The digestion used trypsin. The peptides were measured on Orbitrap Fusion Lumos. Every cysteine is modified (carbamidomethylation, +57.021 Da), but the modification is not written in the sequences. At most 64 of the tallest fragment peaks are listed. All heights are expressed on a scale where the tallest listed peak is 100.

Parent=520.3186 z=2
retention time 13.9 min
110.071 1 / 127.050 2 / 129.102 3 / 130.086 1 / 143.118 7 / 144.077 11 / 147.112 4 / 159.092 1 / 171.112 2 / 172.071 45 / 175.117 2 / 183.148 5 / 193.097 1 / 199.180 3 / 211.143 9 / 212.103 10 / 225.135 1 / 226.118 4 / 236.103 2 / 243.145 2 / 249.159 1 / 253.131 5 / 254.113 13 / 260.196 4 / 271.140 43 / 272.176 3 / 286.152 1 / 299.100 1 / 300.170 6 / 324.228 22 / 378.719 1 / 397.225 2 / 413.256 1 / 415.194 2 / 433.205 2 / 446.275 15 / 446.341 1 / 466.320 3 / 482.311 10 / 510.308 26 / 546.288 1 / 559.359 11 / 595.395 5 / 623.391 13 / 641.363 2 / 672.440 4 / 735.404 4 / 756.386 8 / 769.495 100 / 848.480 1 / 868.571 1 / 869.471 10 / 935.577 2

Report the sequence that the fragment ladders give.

The precursor ion (m/z 520.3186, charge 2+) has a neutral mass of 1038.623 Da.

The y ions, taken from the C-terminus, build up from water plus a proton (19.018):
y1 147.112: +128.094 = K
y2 260.196: +113.084 = L/I
y3 446.275: +186.079 = W
y4 559.359: +113.084 = L/I
y5 672.440: +113.081 = L/I
y6 769.495: +97.055 = P
y7 868.571: +99.076 = V
Gap from the last y ion to MH+: 171.06 = maybe G + N; order not shown

b series, read from the N-terminus, starting from a proton (1.007):
b2 172.071: +171.064 = maybe G + N; order not shown
b3 271.140: +99.069 = V

Reading, N- to C-terminus: [171.064]VPLLWLK (unresolved stretches are given as masses). Read L as L or I.

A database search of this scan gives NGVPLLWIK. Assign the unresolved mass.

171.064: NG, 171.064 by calculation
Whole peptide: calculated 1038.623 Da, measured 1038.623.

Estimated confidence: 99%
Assigned peaks: {"y1-H2O": 129.102, "y1-NH3": 130.086, "a2": 144.077, "y1": 147.112, "W immonium": 159.092, "b2": 172.071, "int(PL-CO)": 183.148, "int(PL)": 211.143, "a3": 243.145, "b3-H2O": 253.131, "b3-NH3": 254.113, "y2": 260.196, "b3": 271.140, "int(LW-CO)": 272.176, "int(LW)": 300.170, "int(PLL)": 324.228, "int(LLW)": 413.256, "y3": 446.275, "int(PLLW)": 510.308, "y4": 559.359, "int(PLLWI)": 623.391, "y5": 672.440, "y6": 769.495, "y7": 868.571}